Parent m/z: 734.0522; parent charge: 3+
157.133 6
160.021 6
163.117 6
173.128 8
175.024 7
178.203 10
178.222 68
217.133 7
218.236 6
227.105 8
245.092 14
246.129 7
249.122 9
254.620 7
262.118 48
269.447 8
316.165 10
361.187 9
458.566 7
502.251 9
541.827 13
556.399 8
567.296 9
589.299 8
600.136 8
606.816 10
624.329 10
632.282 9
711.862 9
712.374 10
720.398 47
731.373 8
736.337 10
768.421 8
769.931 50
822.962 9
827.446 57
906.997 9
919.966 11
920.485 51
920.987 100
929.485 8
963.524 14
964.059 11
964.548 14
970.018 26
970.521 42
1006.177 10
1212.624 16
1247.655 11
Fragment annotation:
541.83	y7^2
720.40	y11^2
769.93	y12^2 +V
827.45	y13^2 +D
970.02	y15^2 +VW
262.12	b2 +FN
361.19	b3 +V
920.49	b15^2
245.09	b2-NH3
920.99	b15^2 iso1
970.52	y15^2 iso1
Sequence: FNVWDVGGQDK[GG]IRPLWR
Certainty: 90%
Could also be: none
Mods: a diglycine remnant of ubiquitin on K11
Chemical formula: C101H150N30O26
Calculated mass: 2199.1338 Da
Precursor error: +0.5 ppm
Bonds covered: 7 of 16
Protein: ADP-ribosylation factor 6 (ARF6, P62330)
Protein positions: 59-75
Taxon: Homo sapiens
Neutral mass: 2199.135 Da

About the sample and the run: Species sampled: Homo sapiens. HEK293T lysates trypsin-digested; K-ε-GG ubiquitin remnant peptides enriched (PTMScan kit); EASY-nLC 1200 C18 120-min gradient; Orbitrap Fusion Lumos DDA, HCD 30%. Recorded for this sample: strain: HEK293T; material: cells; genotype: mysterin wild type overexpression; extract: K-ε-GG ubiquitin remnant peptide enrichment. Digested with trypsin. Spectra were acquired by HCD fragmentation; the instrument was Orbitrap Fusion Lumos.